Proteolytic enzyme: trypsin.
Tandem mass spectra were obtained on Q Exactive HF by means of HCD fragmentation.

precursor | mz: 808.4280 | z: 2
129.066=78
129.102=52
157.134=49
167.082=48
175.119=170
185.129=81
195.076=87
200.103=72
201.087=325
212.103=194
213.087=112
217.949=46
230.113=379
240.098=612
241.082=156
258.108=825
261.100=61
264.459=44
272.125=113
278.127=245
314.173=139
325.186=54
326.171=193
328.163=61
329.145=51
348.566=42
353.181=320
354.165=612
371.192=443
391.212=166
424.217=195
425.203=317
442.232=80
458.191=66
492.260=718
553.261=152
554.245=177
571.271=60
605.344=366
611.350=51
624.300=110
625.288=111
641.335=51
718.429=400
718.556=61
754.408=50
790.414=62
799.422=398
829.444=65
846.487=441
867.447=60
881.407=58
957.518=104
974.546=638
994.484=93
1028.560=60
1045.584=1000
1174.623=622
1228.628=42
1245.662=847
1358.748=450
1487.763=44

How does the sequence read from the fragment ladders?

Precursor m/z 808.4280 at 2+ works out to 1614.841 Da neutral mass.

y ladder, read from the C-terminal end, beginning with water plus a proton (19.018):
y1 175.119: +156.101 = R
y2 278.127: +103.008 = C
y3 391.212: +113.085 = L/I
y4 492.260: +101.048 = T
y5 605.344: +113.084 = L/I
y6 718.429: +113.085 = L/I
y7 846.487: +128.058 = Q
y8 974.546: +128.059 = Q
y9 1045.584: +71.038 = A
y10 1174.623: +129.039 = E
y11 1245.662: +71.039 = A
y12 1358.748: +113.086 = L/I
Delta (MH+ - last y): 257.10 = a gap that could be A + W, or C(+57.02) + P, or E + Q

The b series goes from the N-terminus, and its starting value is a proton (1.007):
b2 258.108: +257.101 = a gap that could be A + W, or C(+57.02) + P, or E + Q
b3 371.192: +113.084 = L/I
b4 442.232: +71.040 = A
b5 571.271: +129.039 = E

From these steps alone: <gap 257.101>LAEAQQLLTLCR. Leu and Ile weigh the same, so both are written L.

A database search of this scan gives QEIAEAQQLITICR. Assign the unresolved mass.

257.101 = QE (calculated 257.101)
Whole peptide: calculated 1614.840 Da, measured 1614.841.

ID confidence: confident, 99%
Peak annotations:
m/z 1045.58: y9
m/z 1245.66: y11
m/z 258.11: b2
m/z 492.26: y4
m/z 974.55: y8
m/z 1174.62: y10
m/z 240.10: b2-H2O
m/z 354.17: b3-NH3
m/z 1358.75: y12
m/z 371.19: b3
m/z 846.49: y7
m/z 718.43: y6
m/z 799.42: precursor-H2O++
m/z 230.11: a2
m/z 605.34: y5
m/z 201.09: AE internal
m/z 353.18: b3-H2O
m/z 425.20: b4-NH3
m/z 278.13: y2
m/z 424.22: b4-H2O
m/z 554.25: b5-NH3
m/z 175.12: y1
m/z 391.21: y3
m/z 241.08: b2-NH3
m/z 553.26: b5-H2O
m/z 314.17: EIA internal
m/z 272.13: AEA internal
m/z 625.29: b6-NH3
m/z 624.30: b6-H2O
m/z 957.52: y8-NH3
m/z 994.48: b9-NH3
m/z 185.13: IA internal
m/z 442.23: b4
m/z 200.10: AQ internal
m/z 261.10: y2-NH3
m/z 328.16: AQQ internal
m/z 1028.56: y9-NH3
m/z 571.27: b5
m/z 881.41: b8-NH3
m/z 329.15: EAQ internal
m/z 157.13: IA-CO internal
m/z 1228.63: y11-NH3